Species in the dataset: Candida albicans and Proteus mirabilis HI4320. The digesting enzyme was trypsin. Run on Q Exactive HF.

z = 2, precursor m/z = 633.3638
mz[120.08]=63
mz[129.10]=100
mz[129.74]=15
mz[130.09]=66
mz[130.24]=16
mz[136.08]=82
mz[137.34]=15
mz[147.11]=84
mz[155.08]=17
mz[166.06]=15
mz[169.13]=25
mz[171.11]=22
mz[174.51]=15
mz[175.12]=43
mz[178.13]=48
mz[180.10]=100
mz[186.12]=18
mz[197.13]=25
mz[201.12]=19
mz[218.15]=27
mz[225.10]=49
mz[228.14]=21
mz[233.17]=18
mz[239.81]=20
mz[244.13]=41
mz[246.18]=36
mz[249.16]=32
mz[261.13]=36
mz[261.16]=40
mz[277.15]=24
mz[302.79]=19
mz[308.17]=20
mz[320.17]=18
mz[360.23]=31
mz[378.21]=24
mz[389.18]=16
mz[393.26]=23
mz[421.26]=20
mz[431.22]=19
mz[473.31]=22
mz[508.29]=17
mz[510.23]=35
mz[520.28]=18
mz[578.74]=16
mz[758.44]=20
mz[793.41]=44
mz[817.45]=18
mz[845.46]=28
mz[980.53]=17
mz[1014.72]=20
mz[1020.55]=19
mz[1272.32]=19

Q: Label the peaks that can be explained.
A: 147.11 -> y1 +K | 246.18 -> y2 +V | 360.23 -> y3 +N | 473.31 -> y4 +I | 758.44 -> y7 +LGD | 845.46 -> y8 +S | 171.11 -> b2 +LG | 421.26 -> b4 +IH | 508.29 -> b5 +S | 793.41 -> b8 +LGD | 1020.55 -> b10 +IN | 129.10 -> y1-H2O | 130.09 -> y1-NH3 | 393.26 -> a4 | 308.17 -> int GIH

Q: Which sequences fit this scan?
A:
1. LGIHSLGDINVK [very strong]

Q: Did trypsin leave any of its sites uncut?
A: None.

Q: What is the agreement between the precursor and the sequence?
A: The calculated m/z comes out at 633.3642, for an error of -0.7 ppm.

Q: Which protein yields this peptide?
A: Hemolysin (hpmA, P16466, Proteus mirabilis), residues 656 to 667; number of other genes with the same peptide: 5.

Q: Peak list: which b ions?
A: b2, b4, b5, b8 and b10.